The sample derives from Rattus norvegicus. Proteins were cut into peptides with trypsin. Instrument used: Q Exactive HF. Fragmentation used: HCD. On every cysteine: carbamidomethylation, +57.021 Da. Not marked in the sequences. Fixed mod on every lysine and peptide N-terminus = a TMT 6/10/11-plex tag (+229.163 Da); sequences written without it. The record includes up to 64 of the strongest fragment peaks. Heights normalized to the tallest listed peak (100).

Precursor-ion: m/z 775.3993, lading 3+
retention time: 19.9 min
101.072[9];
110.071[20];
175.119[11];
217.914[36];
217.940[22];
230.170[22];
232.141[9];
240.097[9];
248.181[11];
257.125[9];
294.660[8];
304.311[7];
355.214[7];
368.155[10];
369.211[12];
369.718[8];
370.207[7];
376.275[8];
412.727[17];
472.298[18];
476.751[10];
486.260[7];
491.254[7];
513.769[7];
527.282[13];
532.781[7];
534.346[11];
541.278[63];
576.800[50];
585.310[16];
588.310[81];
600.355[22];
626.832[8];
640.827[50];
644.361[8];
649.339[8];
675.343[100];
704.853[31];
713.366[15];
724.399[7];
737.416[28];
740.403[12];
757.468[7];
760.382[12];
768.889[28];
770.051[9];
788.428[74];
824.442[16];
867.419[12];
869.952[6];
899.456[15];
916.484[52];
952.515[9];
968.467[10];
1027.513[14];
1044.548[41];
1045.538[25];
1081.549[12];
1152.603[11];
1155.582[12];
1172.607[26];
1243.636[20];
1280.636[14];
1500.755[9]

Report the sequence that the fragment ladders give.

For the precursor at m/z 775.3993 in charge state 3+, the neutral mass is 2323.176 Da.

Here is the y series, read from the C-terminus and starting from water plus a proton (19.018):
y1 175.119: +156.101 = R
y2 232.141: +57.022 = G
y? 491.254: +259.113 = maybe C(+57.02) + V, or M + Q; order not shown
y? 588.310: +97.056 = P
y? 675.343: +87.033 = S
y? 788.428: +113.085 = L/I
y? 916.484: +128.056 = Q
y? 1044.548: +128.064 = Q
y? 1172.607: +128.059 = Q
y? 1243.636: +71.029 = A
y? 1500.755: +257.119 = maybe A + W, or E + Q; order not shown
Last y ion to MH+: 823.43 = a gap of unknown composition

b ions: N-terminus first, starting mass one proton (1.007):
b2 472.298: +471.291 = maybe E + L/I, after taking off the terminal +229.16; order not shown
b3 600.355: +128.057 = Q
b4 737.416: +137.061 = H
b5 824.442: +87.026 = S
b6 952.515: +128.073 = Q
b7 1081.549: +129.034 = possibly E
b8 1152.603: +71.054 = A

These singly charged ions give only part of the sequence: <gap 471.291>QHSQ<gap 129.034>AQQQLSP<gap 259.113>GR. L is written for L/I.

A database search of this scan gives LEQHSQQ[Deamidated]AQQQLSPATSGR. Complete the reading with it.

Gap 471.291 -> [TMT6plex]-LE (471.290)
Gap 129.034 -> Q[Deamidated] (129.043)
Gap 259.113 -> ATS (259.117)
Calculated mass 2323.172 Da; observed 2323.176 Da.

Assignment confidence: strong, 95%
Peak labels:
175.119 y1
232.141 y2
491.254 y5
588.310 y6
294.660 y6++
675.343 y7
788.428 y8
916.484 y9
1044.548 y10
1172.607 y11
1243.636 y12
1500.755 y14
472.298 b2
600.355 b3
737.416 b4
369.211 b4++
824.442 b5
412.727 b5++
952.515 b6
476.751 b6++
1081.549 b7
541.278 b7++
1152.603 b8
576.800 b8++
1280.636 b9
640.827 b9++
704.853 b10++
768.889 b11++
899.456 y9-NH3
1027.513 y10-NH3
513.769 y10-H2O++
1155.582 y11-NH3
760.382 b11-NH3++
257.125 internal QQ
370.207 internal QQL
101.072 imm Q
110.071 imm H
230.170 intact tag